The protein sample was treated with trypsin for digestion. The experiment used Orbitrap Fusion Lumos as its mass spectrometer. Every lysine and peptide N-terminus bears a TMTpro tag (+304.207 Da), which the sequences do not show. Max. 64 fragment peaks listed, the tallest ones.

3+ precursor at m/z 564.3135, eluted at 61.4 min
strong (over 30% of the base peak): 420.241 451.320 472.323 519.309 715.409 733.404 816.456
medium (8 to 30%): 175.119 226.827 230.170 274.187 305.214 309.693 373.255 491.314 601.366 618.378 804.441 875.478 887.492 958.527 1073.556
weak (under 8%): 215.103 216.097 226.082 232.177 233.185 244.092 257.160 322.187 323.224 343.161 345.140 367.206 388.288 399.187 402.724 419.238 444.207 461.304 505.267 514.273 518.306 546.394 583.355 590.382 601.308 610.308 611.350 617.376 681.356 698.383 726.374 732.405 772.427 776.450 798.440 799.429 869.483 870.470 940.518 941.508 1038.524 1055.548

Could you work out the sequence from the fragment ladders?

Precursor m/z 564.3135 at 3+ works out to 1689.919 Da neutral mass.

y ions read from the C-terminal end; the starting point is water plus a proton (19.018):
y1 175.119: +156.101 = R
y2 274.187: +99.068 = V
y3 373.255: +99.068 = V
y4 472.323: +99.068 = V
y5 601.366: +129.043 = E
y6 715.409: +114.043 = N
y7 816.456: +101.047 = T
y8 887.492: +71.036 = A
y9 958.527: +71.035 = A
y10 1073.556: +115.029 = D
End of the y ladder to MH+: 617.37 = residues left unassigned

From the N-terminus, the b series, with one proton (1.007) as its origin:
b1 420.241: +419.234 = D with the terminal +304.21
b2 519.309: +99.068 = V
b3 618.378: +99.069 = V
b4 733.404: +115.026 = D
b5 804.441: +71.037 = A
b6 875.478: +71.037 = A

The matched peptide is DVVDAATNEVVVR, calculated mass 1689.922 Da.

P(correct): 99%
What each peak is: y1 = 175.119; int. VD = 215.103; int. TN = 216.097; int. NE-H2O = 226.082; int. NE = 244.092; y2-NH3 = 257.160; y2 = 274.187; tag ion = 305.214; int. NEV = 343.161; int. TNE = 345.140; y3 = 373.255; b1 = 420.241; int. TNEV = 444.207; y4 = 472.323; a2 = 491.314; b2 = 519.309; y5-H2O = 583.355; a3 = 590.382; y5 = 601.366; b3 = 618.378; y6-NH3 = 698.383; y6 = 715.409; b4 = 733.404; a5 = 776.450; y7-H2O = 798.440; y7-NH3 = 799.429; b5 = 804.441; y7 = 816.456; y8-H2O = 869.483; y8-NH3 = 870.470; b6 = 875.478; y8 = 887.492; y9-H2O = 940.518; y9-NH3 = 941.508; y9 = 958.527; y10-H2O = 1055.548; y10 = 1073.556